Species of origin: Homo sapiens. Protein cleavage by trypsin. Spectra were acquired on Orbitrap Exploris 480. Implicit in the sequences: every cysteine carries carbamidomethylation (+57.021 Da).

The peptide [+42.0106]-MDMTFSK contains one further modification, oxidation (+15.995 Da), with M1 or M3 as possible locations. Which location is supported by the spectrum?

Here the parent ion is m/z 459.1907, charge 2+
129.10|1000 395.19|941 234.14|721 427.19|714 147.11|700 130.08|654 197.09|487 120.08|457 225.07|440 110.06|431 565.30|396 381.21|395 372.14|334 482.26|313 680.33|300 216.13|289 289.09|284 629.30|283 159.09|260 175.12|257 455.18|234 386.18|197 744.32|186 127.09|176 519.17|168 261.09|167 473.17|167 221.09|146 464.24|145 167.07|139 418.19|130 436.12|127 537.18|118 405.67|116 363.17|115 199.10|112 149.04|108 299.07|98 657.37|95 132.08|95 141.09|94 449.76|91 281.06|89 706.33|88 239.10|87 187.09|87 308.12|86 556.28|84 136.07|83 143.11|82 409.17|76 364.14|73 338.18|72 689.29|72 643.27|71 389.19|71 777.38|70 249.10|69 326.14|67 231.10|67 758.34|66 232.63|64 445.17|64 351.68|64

Fits M3, not M1: b2 at 289.09, y5 at 629.30 and y6 at 744.32. It sits on M3: [+42.0106]-MDM[+15.9949]TFSK.

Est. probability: 90%
Interpreted peaks: 147.11 y1, 234.14 y2, 381.21 y3, 482.26 y4, 629.30 y5, 744.32 y6, 289.09 b2, 436.12 b3, 537.18 b4, 464.24 y4-18, 232.63 y4-18^2, 565.30 y5-64, 680.33 y6-64, 473.17 b4-64, 261.09 a2, 427.19 prec-64^2, 120.08 imm. F